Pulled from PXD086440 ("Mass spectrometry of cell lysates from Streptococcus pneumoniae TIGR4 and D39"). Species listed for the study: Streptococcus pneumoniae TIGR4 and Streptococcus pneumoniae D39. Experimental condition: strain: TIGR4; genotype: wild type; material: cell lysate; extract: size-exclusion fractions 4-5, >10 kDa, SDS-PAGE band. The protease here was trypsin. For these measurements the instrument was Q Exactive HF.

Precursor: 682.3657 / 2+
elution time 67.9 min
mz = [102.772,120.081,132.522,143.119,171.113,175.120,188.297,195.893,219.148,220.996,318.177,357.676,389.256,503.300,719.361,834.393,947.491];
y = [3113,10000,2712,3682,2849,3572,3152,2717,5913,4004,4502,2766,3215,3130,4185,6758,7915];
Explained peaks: y1 +R = 175.120; y3 +TI = 389.256; y4 +N = 503.300; y6 +TD = 719.361; y7 +D = 834.393; y8 +L = 947.491; b2 +AV = 171.113; b3 +F = 318.177; a2 = 143.119; immonium F = 120.081
Best match: AVFVLDTDNTIR
Posterior probability: 99%
Mass error: +1.8 ppm
Matched intensity: 67%
Protein's organism: Streptococcus pneumoniae
Precursor neutral mass: 1362.717 Da
Residues the ladder does not order: A1-V2, T7-D8, T10-I11